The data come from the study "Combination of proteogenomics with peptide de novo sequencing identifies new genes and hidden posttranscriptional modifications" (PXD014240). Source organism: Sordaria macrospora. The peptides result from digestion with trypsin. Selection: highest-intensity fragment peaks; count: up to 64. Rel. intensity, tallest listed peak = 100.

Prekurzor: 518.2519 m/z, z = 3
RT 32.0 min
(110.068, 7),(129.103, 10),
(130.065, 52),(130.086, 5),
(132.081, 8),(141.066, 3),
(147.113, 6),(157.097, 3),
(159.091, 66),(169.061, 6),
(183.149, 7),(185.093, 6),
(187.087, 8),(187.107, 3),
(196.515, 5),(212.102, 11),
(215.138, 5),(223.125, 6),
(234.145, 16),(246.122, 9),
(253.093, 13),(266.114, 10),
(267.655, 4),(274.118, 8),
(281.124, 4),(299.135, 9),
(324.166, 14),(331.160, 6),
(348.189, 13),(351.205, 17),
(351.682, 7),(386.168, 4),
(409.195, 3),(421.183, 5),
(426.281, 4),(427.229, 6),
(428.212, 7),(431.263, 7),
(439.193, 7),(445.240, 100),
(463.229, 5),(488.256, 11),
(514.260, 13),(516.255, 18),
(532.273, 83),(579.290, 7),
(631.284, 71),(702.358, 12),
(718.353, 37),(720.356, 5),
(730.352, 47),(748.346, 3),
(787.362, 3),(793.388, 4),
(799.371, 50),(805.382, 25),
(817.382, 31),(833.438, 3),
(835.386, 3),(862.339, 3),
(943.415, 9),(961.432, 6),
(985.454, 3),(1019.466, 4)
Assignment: EGPIHDVSWSPNSK
P(correct): 99%
Formula: C68H101N19O23 | Precursor error: +1.4 ppm | Matched intensity: 72% | Bonds covered: 8 of 13 | Organism: Sordaria macrospora | Order not shown by the fragments: E1-H5, D6-V7
Peak annotations: y1-H2O = 129.103 | y1-NH3 = 130.086 | y1 = 147.113 | int(SP-CO) = 157.097 | imm. W = 159.091 | b2-H2O = 169.061 | int(SP) = 185.093 | int(VS) = 187.107 | int(PN) = 212.102 | y4²⁺ = 223.125 | y2 = 234.145 | int(SW-CO) = 246.122 | int(HD) = 253.093 | b3-H2O = 266.114 | int(SW) = 274.118 | int(SPN-H2O) = 281.124 | int(SPN) = 299.135 | y3-NH3 = 331.160 | y3 = 348.189 | int(SPNS) = 386.168 | b8-H2O²⁺ = 409.195 | y4-H2O = 427.229 | y4-NH3 = 428.212 | int(HDVS) = 439.193 | y4 = 445.240 | int(PIHD) = 463.229 | y5-H2O = 514.260 | b5-H2O = 516.255 | y5 = 532.273 | b6-H2O = 631.284 | y6 = 718.353 | b7-H2O = 730.352 | y7-H2O = 787.362 | y7 = 805.382 | b8-H2O = 817.382 | b8 = 835.386 | y9 = 1019.466